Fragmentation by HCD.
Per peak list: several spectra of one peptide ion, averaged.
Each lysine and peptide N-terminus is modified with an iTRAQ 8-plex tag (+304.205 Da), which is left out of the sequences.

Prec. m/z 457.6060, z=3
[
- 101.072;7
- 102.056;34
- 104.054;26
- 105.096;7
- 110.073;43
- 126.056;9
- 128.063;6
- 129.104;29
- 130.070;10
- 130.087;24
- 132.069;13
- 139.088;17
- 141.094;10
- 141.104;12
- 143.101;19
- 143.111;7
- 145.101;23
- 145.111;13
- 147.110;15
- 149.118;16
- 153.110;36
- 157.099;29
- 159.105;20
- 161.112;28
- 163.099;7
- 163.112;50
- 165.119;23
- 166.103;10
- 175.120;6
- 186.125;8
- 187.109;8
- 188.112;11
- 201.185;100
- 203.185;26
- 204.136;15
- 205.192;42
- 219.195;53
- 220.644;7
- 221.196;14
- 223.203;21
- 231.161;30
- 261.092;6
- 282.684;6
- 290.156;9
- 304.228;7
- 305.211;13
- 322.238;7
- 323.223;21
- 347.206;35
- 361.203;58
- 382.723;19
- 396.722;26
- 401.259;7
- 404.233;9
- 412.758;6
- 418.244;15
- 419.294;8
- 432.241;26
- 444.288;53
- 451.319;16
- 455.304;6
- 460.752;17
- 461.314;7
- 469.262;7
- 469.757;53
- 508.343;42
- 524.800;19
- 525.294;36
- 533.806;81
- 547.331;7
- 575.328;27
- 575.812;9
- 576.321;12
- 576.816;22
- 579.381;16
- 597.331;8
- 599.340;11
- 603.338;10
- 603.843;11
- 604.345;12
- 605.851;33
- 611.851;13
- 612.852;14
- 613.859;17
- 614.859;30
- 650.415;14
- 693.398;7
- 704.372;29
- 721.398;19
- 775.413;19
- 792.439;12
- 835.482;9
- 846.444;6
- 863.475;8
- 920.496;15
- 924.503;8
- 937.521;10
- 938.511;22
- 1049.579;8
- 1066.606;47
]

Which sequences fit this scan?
{"RMEAAGK": "very strong, 98%"}

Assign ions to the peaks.
| m/z | ion |
|---|---|
| 102.056 | imm E |
| 104.054 | imm M |
| 231.161 | b1++ |
| 305.211 | whole tag |
| 361.203 | b3++ |
| 396.722 | b4++ |
| 432.241 | b5++ |
| 451.319 | y1 |
| 460.752 | b6++ |
| 461.314 | b1 |
| 508.343 | y2 |
| 575.328 | b2-NH3 |
| 579.381 | y3 |
| 650.415 | y4 |
| 693.398 | a3 |
| 704.372 | b3-NH3 |
| 721.398 | b3 |
| 775.413 | b4-NH3 |
| 792.439 | b4 |
| 835.482 | a5 |
| 846.444 | b5-NH3 |
| 863.475 | b5 |
| 920.496 | b6 |

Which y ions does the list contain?
y1, y2, y3 and y4.

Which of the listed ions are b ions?
b1, b3, b4, b5 and b6.